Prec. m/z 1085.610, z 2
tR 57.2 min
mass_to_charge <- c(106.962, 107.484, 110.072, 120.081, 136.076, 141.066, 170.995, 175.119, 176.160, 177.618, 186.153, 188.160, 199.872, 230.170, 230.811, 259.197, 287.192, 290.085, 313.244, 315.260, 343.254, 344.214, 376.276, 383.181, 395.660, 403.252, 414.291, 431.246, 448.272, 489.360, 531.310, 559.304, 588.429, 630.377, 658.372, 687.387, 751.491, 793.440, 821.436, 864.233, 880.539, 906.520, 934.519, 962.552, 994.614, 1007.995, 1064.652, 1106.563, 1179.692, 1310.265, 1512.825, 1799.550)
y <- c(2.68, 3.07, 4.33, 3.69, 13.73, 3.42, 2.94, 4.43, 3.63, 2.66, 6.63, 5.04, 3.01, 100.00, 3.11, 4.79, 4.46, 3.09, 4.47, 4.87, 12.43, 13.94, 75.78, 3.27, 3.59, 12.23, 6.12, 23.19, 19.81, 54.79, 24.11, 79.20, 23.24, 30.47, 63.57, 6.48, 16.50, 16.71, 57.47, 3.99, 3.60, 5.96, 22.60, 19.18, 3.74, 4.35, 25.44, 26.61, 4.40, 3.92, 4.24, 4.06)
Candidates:
1. (+229.16)-GGSQVYIGN(+0.98)ALEYVLK(+229.16) 0.99
Formula: C94[13C]8H162N20[15N]2O29
Calculated mass: 2169.2087 Da
Share of listed intensity explained: 82%
Cleavages seen: 14 of 15
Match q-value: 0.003
Neutral mass: 2169.205 Da
Assigned peaks: 136.076 (imm. Y), 230.170 (tag ion), 259.197 (a1), 287.192 (b1), 344.214 (b2), 376.276 (y1), 403.252 (a3), 431.246 (b3), 489.360 (y2), 531.310 (a4), 559.304 (b4), 588.429 (y3), 630.377 (a5), 658.372 (b5), 751.491 (y4), 793.440 (a6), 821.436 (b6), 880.539 (y5), 906.520 (a7), 934.519 (b7), 1064.652 (y7), 1106.563 (b9), 1179.692 (y8)

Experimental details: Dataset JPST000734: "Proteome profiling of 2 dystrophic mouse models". Organism of origin: Mus musculus. Sample conditions: strain: C57BL/6 background; material: tibialis anterior muscle; health: mixed: healthy and Duchenne muscular dystrophy models; time: 80 weeks of age; multiplexed genotypes: wild type, mdx, mdx52 (3 mice each); fraction: IEF fraction 30. The digestion used trypsin. MS instrument: Q Exactive | fragmentation: HCD.